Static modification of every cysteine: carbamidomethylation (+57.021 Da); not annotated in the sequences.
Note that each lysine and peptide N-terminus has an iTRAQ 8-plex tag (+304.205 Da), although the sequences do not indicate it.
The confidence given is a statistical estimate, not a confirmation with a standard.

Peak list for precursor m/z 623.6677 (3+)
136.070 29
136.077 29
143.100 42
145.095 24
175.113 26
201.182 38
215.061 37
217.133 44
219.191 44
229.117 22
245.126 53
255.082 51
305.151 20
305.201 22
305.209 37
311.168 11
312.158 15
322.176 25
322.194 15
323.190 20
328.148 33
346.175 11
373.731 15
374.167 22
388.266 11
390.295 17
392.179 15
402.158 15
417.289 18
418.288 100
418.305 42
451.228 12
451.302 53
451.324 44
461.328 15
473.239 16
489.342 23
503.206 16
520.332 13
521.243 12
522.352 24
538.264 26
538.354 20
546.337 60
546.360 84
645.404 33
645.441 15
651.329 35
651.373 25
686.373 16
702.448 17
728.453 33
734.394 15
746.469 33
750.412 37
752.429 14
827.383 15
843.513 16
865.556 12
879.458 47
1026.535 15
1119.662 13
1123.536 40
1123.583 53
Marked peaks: y1 +R = 175.113; y2 +F = 322.194; y3 +E = 451.228; y4 +S = 538.264; y5 +L = 651.329; y6 +V = 750.412; y7 +E = 879.458; y8 +F = 1026.535; y9 +P = 1123.583; b1 +I = 418.305; b2 +Q = 546.360; b3 +V = 645.441; b4 +T = 746.469; b5 +P = 843.513; b7 +FE = 1119.662; y2-NH3 = 305.151; y4-NH3 = 521.243; b4-H2O = 728.453; a1 = 390.295; TPF internal = 346.175; PFE internal = 374.167; PFEV internal = 473.239; whole tag = 305.209
Assignment: IQVTPFEVLSEFR
Certainty: firm
Not ruled out: n/a
Monoisotopic mass: 1868.0351 Da
Share of listed intensity explained: 35%
Observed mass: 1867.981 Da
Residues the ladder does not order: none

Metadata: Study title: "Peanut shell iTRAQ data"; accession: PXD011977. The sample originates from Arachis hypogaea. Sample conditions: run type: fraction series; material: shell; extract: high-pH reversed-phase peptide fraction; itraq channels: mixed treatment conditions. Proteins were proteolysed with trypsin. Acquisition instrument: TripleTOF 5600.